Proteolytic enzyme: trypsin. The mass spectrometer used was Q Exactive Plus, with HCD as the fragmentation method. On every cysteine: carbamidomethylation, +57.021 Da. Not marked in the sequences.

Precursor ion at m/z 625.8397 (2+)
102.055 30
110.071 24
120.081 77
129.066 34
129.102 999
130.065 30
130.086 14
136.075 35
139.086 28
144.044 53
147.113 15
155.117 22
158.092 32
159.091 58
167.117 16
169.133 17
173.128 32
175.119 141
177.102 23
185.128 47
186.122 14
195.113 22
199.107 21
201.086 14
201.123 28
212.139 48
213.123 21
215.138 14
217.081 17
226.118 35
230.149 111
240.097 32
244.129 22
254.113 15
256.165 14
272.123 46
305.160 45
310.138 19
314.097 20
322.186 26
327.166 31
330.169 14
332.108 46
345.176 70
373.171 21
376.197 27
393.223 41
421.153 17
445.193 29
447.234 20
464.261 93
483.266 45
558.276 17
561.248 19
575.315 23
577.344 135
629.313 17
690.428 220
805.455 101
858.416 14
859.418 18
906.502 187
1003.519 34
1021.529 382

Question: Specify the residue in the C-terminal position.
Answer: Arginine, written R.

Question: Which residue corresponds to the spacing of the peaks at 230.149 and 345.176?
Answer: The spacing comes out at 115.027. That corresponds to aspartate (D), residue mass 115.027.

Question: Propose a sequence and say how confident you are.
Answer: TKDTDILAAFR
How sure: 0.99

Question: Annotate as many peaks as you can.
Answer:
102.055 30 ?
110.071 24 ?
120.081 77 immonium F
129.066 34 ?
129.102 999 ?
130.065 30 ?
130.086 14 ?
136.075 35 ?
139.086 28 ?
144.044 53 ?
147.113 15 ?
155.117 22 ?
158.092 32 y(1)-NH3
159.091 58 ?
167.117 16 ?
169.133 17 ?
173.128 32 ?
175.119 141 y(1)
177.102 23 ?
185.128 47 internal LA
186.122 14 ?
195.113 22 ?
199.107 21 ?
201.086 14 ?
201.123 28 ?
212.139 48 b(2)-H2O
213.123 21 b(2)-NH3
215.138 14 ?
217.081 17 internal DT
226.118 35 ?
230.149 111 b(2)
240.097 32 ?
244.129 22 internal KD
254.113 15 ?
256.165 14 internal LAA
272.123 46 b(5)-H2O^2+
305.160 45 y(2)-NH3
310.138 19 ?
314.097 20 internal DTD-H2O
322.186 26 y(2)
327.166 31 b(3)-H2O
330.169 14 ?
332.108 46 internal DTD
345.176 70 b(3)
373.171 21 ?
376.197 27 y(3)-NH3
393.223 41 y(3)
421.153 17 ?
445.193 29 internal DTDI
447.234 20 y(4)-NH3
464.261 93 y(4)
483.266 45 ?
558.276 17 ?
561.248 19 b(5)
575.315 23 y(10)^2+
577.344 135 y(5)
629.313 17 ?
690.428 220 y(6)
805.455 101 y(7)
858.416 14 ?
859.418 18 ?
906.502 187 y(8)
1003.519 34 y(9)-H2O
1021.529 382 y(9)

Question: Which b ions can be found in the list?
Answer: b2, b3 and b5.

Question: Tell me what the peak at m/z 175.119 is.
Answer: The signal at m/z 175.119 is annotated y(1): the last residue (R), charge 1+.

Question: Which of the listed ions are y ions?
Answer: y1, y2, y3, y4, y5, y6, y7, y8, y9 and y10.